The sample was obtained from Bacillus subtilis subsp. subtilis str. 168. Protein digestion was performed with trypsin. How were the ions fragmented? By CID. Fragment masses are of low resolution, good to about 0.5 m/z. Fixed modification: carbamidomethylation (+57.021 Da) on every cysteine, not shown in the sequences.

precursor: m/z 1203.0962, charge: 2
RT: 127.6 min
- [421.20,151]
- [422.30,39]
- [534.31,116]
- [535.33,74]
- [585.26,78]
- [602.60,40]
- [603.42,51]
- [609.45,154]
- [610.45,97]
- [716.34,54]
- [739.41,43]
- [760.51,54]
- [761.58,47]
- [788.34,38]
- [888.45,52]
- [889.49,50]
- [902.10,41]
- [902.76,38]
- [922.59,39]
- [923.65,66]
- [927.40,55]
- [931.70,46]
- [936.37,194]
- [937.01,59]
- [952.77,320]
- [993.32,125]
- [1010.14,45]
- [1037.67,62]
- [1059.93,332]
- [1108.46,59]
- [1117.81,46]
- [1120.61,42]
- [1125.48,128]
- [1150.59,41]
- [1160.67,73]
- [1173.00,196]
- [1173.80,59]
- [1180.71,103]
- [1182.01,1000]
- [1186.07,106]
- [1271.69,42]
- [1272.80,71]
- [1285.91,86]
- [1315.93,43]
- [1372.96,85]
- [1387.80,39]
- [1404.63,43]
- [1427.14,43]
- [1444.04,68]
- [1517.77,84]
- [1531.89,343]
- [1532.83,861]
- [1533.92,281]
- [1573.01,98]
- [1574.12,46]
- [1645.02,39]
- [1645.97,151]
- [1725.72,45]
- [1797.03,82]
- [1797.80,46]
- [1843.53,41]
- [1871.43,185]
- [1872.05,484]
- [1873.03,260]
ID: (carb)-EDVDTMVEAGASRIGASAGVSIVK
Reliability: good, 85%
Calculated mass: 2404.1904 Da | Error: -5.2 ppm | Intensity explained: 22% | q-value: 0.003 | Organism: Bacillus subtilis | Residues whose order the peaks leave open: E1-D2, M6-V7, A11-R13, G15-A16, S17-A18, G19-K24
Fragment annotation: 585.26 b5-H2O+ | 602.60 y6+ | 603.42 b5+ | 716.34 b6-H2O+ | 760.51 y8+ | 888.45 y10+ | 902.10 y19++ | 952.77 y20++ | 1010.14 y21++ | 1059.93 y22++ | 1315.93 y14+ | 1372.96 y15+ | 1387.80 b13-NH3+ | 1404.63 b13+ | 1444.04 y16+ | 1517.77 b14+ | 1573.01 y17+ | 1574.12 y17+ 13C | 1645.97 b16+